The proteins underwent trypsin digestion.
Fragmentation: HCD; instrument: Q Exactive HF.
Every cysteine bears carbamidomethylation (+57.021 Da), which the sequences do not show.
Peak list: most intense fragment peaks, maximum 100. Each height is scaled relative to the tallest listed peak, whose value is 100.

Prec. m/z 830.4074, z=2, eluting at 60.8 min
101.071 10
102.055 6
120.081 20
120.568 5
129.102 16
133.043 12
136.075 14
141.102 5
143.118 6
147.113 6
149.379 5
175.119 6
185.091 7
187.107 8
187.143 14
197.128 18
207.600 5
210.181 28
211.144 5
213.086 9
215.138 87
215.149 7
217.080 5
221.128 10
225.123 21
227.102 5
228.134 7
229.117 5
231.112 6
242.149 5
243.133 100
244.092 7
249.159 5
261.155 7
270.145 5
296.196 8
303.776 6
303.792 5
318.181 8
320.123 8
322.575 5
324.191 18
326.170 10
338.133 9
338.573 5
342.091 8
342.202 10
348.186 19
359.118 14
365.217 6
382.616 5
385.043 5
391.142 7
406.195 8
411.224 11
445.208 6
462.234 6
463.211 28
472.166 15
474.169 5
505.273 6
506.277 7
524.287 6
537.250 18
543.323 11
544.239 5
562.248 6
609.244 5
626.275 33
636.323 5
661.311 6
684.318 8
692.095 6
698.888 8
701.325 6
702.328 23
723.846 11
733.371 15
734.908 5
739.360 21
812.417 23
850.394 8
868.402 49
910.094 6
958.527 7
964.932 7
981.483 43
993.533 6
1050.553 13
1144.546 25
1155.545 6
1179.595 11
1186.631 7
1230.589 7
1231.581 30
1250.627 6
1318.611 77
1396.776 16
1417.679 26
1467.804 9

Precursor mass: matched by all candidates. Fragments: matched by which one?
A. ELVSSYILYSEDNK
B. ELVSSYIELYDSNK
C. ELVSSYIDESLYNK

The answer is B.

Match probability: 99%
Peak labels: 147.113 [y1], 261.155 [y2], 348.186 [y3], 463.211 [y4], 626.275 [y5], 739.360 [y6], 868.402 [y7], 981.483 [y8], 1144.546 [y9], 1231.581 [y10], 1318.611 [y11], 1417.679 [y12], 243.133 [b2], 342.202 [b3], 129.102 [y1-H2O], 609.244 [y5-NH3], 850.394 [y7-H2O], 225.123 [b2-H2O], 324.191 [b3-H2O], 411.224 [b4-H2O], 661.311 [b6-H2O], 1179.595 [b10-H2O], 102.055 [a1], 215.138 [a2], 187.107 [internal-VS], 320.123 [internal-SSY-H2O], 338.133 [internal-SSY], 406.195 [internal-YIE], 136.075 [imm Y]